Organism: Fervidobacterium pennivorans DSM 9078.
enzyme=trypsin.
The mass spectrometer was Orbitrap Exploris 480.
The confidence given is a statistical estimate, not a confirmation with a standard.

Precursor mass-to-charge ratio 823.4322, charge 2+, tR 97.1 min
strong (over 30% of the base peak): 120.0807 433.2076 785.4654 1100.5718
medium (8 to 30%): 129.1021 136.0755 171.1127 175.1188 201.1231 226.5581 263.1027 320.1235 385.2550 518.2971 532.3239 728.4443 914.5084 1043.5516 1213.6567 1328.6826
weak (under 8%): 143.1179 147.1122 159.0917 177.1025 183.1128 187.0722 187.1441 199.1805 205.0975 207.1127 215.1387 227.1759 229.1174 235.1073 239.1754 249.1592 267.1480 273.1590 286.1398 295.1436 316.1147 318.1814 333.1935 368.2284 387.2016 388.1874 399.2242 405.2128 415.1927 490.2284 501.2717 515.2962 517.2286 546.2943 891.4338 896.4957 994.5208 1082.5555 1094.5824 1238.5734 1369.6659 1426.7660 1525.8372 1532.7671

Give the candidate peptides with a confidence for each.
{"LGFDIGEEGPVFPLR": "99%"}

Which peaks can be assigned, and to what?
120.0807 = imm(F), 143.1179 = a(2), 171.1127 = b(2), 175.1188 = y(1), 177.1025 = int. GF-28, 187.0722 = int. GE, 201.1231 = int. DI-28, 205.0975 = int. GF, 229.1174 = int. DI, 235.1073 = int. FD-28, 263.1027 = int. FD, 286.1398 = int. DIG, 316.1147 = int. GEE, 318.1814 = b(3), 320.1235 = int. GFD, 368.2284 = y(3)-17, 385.2550 = y(3), 405.2128 = a(4), 415.1927 = b(4)-18, 433.2076 = b(4), 515.2962 = y(4)-17, 518.2971 = a(5), 532.3239 = y(4), 546.2943 = b(5), 728.4443 = y(6), 785.4654 = y(7), 896.4957 = y(8)-18, 914.5084 = y(8), 1043.5516 = y(9), 1082.5555 = y(10)-18, 1100.5718 = y(10), 1213.6567 = y(11), 1328.6826 = y(12), 1532.7671 = y(14)